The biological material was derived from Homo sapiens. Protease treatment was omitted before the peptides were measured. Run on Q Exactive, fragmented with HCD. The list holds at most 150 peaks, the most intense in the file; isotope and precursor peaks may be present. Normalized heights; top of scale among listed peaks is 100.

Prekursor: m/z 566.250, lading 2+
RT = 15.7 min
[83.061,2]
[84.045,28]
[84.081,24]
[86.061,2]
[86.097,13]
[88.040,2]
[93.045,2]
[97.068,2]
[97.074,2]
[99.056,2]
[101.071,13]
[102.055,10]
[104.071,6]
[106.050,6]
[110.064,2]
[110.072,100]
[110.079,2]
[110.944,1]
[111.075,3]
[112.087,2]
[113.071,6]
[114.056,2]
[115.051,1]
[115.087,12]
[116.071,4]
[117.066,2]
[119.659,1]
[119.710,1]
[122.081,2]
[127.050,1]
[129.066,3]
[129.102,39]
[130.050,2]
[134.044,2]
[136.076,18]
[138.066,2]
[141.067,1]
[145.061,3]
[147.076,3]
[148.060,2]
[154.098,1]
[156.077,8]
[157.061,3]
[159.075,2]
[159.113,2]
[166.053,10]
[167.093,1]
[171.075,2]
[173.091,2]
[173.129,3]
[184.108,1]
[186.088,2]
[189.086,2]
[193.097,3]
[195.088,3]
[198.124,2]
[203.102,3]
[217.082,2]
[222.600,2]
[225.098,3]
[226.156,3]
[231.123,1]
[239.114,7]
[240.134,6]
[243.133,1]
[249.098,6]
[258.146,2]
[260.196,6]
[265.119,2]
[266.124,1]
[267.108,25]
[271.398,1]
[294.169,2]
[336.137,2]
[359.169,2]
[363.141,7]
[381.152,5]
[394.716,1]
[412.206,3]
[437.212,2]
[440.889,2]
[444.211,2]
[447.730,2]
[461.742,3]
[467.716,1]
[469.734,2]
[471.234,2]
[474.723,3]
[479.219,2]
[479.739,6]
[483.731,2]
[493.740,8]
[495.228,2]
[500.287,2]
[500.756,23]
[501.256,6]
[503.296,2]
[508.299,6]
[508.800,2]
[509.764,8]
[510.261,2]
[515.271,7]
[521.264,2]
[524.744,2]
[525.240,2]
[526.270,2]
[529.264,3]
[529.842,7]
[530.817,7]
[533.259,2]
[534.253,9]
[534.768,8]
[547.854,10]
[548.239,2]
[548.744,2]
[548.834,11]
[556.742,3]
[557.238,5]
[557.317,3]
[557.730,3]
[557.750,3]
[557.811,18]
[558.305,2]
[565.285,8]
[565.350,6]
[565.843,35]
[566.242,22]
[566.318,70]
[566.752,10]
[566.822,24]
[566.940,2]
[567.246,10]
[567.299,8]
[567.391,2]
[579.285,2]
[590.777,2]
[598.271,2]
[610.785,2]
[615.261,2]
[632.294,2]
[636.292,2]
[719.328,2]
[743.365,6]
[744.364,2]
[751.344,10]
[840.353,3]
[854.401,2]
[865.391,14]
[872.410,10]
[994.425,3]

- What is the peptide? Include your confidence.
  HENPKMQTM[Oxidation], probability 90%

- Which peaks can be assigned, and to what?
  110.07 (H immonium), 84.05 (E-H2O immonium), 267.11 (b2), 84.08 (K-NH3 immonium), 865.39 (b7), 101.07 (Q immonium), 166.05 (y1), 102.06 (E immonium), 751.34 (y6), 363.14 (b3-H2O), 239.11 (a2), 249.10 (b2-H2O), 557.24 (prec-H2O++), 381.15 (b3), 557.73 (prec-NH3++), 111.08 (H immonium isotope), 994.43 (y8), 474.72 (b8-H2O++), 203.10 (y2-CH4SO), 471.23 (int NPKM), 483.73 (b8++), 719.33 (b6-H2O), 636.29 (y5-H2O)

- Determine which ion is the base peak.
  m/z 110.072 represents H immonium, namely the immonium ion of histidine.

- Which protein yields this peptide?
  Protein zyg-11 homolog A (ZYG11A, Q6WRX3), residues 478 to 486.

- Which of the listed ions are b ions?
  b2, b3, b7 and b8.

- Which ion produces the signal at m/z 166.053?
  m/z 166.053 is y1: the last residue (M), charge 1+.